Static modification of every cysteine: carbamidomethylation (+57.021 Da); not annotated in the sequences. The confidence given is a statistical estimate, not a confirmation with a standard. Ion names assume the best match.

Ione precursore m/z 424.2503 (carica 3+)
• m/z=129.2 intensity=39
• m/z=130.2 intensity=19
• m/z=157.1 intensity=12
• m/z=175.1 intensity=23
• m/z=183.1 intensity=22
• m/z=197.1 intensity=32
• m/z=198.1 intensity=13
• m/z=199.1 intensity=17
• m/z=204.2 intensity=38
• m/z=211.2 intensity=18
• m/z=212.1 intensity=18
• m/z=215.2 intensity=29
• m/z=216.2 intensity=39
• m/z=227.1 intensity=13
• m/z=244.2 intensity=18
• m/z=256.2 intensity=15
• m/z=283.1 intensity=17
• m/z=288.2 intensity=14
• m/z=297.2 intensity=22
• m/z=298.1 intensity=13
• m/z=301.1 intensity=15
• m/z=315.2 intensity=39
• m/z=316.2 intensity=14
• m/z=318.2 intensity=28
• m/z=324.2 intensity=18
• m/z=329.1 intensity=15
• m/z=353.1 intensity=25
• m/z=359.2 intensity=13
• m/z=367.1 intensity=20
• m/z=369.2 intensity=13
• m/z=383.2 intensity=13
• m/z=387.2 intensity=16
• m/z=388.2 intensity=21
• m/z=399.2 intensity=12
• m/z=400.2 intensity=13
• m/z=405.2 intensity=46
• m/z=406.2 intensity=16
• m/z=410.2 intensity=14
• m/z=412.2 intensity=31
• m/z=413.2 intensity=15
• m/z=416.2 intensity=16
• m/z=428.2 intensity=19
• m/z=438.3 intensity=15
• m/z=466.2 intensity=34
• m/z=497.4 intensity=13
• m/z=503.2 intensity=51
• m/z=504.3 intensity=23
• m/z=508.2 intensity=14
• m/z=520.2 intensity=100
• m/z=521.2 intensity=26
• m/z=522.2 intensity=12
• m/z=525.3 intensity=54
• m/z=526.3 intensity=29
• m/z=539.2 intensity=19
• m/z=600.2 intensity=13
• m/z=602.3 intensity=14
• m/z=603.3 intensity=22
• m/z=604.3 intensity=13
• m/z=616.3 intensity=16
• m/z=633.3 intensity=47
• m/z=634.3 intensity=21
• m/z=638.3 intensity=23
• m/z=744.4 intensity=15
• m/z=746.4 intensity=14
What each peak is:
mz,ion
204.2,y2+ +GK
318.2,y3+ +N
405.2,y4+ +S
520.2,y5+ +D
633.3,y6+ +L
746.4,y7+ +L
216.2,b2+ +SK
315.2,b3+ +V
412.2,b4+ +P
525.3,b5+ +I
638.3,b6+ +L
301.1,y3-NH3+
387.2,y4-H2O+
388.2,y4-NH3+
199.1,b2-NH3+
297.2,b3-H2O+
508.2,b5-NH3+
406.2,y4+ iso1
521.2,y5+ iso1
634.3,y6+ iso1
Peptide call: SKVPILLDSNGK (0.99)
Modified residues: none; Chemical formula: C56H99N15O18; Theoretical neutral mass: 1269.7293 Da; Backbone bonds with an ion: 9 of 11; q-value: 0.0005; Taxon: Trichodesmium erythraeum

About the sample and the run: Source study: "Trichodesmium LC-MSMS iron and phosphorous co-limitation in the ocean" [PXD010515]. The sample originates from Trichodesmium erythraeum IMS101. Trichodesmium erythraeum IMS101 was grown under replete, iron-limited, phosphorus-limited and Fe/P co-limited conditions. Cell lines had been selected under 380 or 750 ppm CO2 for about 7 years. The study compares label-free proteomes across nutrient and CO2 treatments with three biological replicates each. Sample conditions: strain: IMS101. The protease used was trypsin. Acquisition was done on Orbitrap Fusion. Low-resolution MS/MS; allow 0.5 m/z on fragment masses.